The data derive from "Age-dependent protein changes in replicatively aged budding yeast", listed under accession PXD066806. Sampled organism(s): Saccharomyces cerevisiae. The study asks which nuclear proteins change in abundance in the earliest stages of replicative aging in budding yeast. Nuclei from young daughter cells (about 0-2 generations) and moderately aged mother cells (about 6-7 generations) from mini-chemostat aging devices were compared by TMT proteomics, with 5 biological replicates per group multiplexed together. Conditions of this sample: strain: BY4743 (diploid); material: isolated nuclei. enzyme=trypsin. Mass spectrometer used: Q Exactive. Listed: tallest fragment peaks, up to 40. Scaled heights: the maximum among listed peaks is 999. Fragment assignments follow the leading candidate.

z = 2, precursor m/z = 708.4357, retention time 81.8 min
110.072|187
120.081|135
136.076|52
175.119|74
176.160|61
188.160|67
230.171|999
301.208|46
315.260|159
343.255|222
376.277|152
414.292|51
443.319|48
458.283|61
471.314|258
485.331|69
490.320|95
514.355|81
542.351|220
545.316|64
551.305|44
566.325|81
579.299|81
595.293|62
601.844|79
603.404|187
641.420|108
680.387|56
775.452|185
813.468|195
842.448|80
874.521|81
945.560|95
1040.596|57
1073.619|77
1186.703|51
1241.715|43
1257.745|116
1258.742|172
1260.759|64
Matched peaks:
y1+	376.277
y2+	490.320
y3+	603.404
y5+	775.452
y6+	874.521
y7+	945.560
y8+	1073.619
b1+	343.255
b2+	471.314
b3+	542.351
b4+	641.420
b6+	813.468
b8+	1040.596
a1+	315.260
a2+	443.319
a3+	514.355
intact tag	230.171
Proposed sequence: [TMT6plex]-LQAVGDLNK[TMT6plex]
Certainty: 99%
PTMs: a TMT 6/10/11-plex tag on the N-terminus and a TMT 6/10/11-plex tag on K9 | Share of listed intensity explained: 64% | Bond coverage: 7 of 8 | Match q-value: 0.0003 | Neutral mass: 1414.857 Da